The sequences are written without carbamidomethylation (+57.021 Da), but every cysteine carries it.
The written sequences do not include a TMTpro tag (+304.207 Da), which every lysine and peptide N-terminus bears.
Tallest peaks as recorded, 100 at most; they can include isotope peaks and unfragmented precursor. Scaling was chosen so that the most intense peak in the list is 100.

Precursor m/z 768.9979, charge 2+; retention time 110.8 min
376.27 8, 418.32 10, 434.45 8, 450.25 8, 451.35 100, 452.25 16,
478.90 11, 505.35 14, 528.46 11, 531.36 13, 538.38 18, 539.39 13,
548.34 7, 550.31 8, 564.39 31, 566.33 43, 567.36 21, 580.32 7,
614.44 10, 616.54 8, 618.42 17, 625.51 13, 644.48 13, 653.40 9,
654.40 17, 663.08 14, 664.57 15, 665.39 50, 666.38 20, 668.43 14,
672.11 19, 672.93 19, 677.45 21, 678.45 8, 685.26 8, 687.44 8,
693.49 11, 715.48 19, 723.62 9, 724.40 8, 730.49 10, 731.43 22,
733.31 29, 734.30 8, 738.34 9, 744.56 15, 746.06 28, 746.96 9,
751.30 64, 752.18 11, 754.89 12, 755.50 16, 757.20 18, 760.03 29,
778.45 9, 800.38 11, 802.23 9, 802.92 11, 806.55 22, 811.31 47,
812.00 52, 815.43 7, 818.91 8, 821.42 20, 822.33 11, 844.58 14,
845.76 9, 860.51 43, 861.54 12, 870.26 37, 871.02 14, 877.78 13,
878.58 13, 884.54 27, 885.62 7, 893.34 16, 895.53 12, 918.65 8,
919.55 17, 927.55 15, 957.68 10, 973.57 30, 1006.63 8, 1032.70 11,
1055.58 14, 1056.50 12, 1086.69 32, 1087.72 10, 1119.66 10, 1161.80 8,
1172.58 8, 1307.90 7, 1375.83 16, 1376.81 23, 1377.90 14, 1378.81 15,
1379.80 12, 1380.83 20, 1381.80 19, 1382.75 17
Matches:
  AELLEIIK (secure, 99%)
Mods: only the fixed ones
Chemical formula: C59[13C]14H127N11[15N]4O19
Calculated mass: 1535.9784 Da
Error: +1.9 ppm
Share of listed intensity explained: 26%
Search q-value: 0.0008
Source protein: Putative pre-mRNA-splicing factor ATP-dependent RNA helicase DHX32 (Dhx32, A6HX39)
Residues: 597-604
Species: Rattus norvegicus
Identified fragments: y(1) = 451.35; y(2) = 564.39; y(3) = 677.45; y(4) = 806.55; y(5) = 919.55; y(6) = 1032.70; y(7) = 1161.80; b(1) = 376.27; b(2) = 505.35; b(3) = 618.42; b(4) = 731.43; b(5) = 860.51; b(6) = 973.57; b(7) = 1086.69; parent-H2O++ = 760.03; y(1) isotope = 452.25; y(3) isotope = 678.45; b(5) isotope = 861.54; b(7) isotope = 1087.72

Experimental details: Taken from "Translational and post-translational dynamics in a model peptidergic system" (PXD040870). organism=Rattus norvegicus. The peptides come from proteins digested with trypsin. Spectra were acquired by CID fragmentation; the instrument was Orbitrap Fusion Lumos. Fragment tolerance: 0.5 m/z.